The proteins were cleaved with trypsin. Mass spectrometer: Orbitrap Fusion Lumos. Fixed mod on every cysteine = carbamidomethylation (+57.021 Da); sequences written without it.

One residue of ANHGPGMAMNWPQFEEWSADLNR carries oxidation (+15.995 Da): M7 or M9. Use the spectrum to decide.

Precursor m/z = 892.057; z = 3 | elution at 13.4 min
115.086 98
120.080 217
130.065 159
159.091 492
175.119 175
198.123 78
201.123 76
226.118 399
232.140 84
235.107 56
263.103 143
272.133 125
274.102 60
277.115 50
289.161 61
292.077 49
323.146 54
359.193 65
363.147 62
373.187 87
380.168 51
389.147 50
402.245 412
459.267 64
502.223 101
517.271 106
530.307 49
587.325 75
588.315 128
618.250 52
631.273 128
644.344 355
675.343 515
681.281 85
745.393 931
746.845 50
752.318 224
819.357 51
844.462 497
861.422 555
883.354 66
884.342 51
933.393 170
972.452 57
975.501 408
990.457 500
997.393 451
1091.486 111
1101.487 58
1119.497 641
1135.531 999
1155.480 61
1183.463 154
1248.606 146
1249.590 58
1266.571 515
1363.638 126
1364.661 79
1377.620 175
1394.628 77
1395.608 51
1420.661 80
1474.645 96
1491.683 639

The modification is located at M7, i.e. ANHGPGM[Oxidation]AMNWPQFEEWSADLNR. With the modification on M7 there is a fit to b(7) at 681.281 and b(8) at 752.318; with it on M9 there is not.

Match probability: 0.95
Fragment matches: 1119.497 = y(9), 1491.683 = y(12), 861.422 = y(7), 675.343 = y(6), 1266.571 = y(10), 990.457 = y(8), 159.091 = immonium W, 997.393 = b(10), 402.245 = y(3), 226.118 = int(PQ), 752.318 = b(8), 120.080 = immonium F, 1377.620 = y(11)-17, 175.119 = y(1), 933.393 = b(10)-64, 1183.463 = b(11), 588.315 = y(5), 631.273 = int(PQFEE), 272.133 = y(2)-17, 517.271 = y(4), 1474.645 = y(12)-17, 373.187 = int(PQF), 681.281 = b(7), 198.123 = int(PQ-28), 1394.628 = y(11), 883.354 = b(9), 289.161 = y(2), 1155.480 = a(11), 274.102 = int(SAD), 1101.487 = y(9)-18, 972.452 = y(8)-18, 323.146 = b(3), 380.168 = b(4), 819.357 = b(9)-64, 277.115 = int(FE)